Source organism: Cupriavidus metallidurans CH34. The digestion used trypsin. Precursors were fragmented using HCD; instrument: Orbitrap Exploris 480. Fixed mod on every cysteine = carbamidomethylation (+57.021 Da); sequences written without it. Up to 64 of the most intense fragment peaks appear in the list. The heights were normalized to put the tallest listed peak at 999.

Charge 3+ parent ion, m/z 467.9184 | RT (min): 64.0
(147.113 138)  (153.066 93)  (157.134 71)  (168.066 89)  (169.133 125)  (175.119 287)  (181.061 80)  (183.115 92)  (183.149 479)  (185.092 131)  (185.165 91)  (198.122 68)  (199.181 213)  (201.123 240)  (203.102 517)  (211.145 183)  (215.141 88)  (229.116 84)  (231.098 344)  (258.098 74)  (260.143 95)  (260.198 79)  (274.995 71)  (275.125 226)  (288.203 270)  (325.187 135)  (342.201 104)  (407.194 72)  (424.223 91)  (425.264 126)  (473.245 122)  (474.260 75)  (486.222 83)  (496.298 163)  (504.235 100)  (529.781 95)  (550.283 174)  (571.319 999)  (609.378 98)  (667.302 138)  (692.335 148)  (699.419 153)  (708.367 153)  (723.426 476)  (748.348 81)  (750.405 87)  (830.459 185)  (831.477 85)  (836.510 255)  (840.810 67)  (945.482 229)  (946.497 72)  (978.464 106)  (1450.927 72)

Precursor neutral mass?
In daltons, 1400.733, from (m/z − 1.00728) × 3.

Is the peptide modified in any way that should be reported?
The answer is no.

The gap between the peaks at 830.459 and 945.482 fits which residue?
Measured gap 115.023 versus residue mass 115.027: a match to aspartate (D).

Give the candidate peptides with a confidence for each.
TEIIDMKPGEIR (very high, 99%)

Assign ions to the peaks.
* 175.119 = y1
* 203.102 = a2
* 231.098 = b2
* 288.203 = y2
* 342.201 = int. IID
* 473.245 = y8²⁺
* 529.781 = y9²⁺
* 571.319 = y5
* 699.419 = y6
* 830.459 = y7
* 945.482 = y8

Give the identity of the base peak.
The annotation at m/z 571.319 is y5, which stands for the last 5 residues (PGEIR), charge 1+.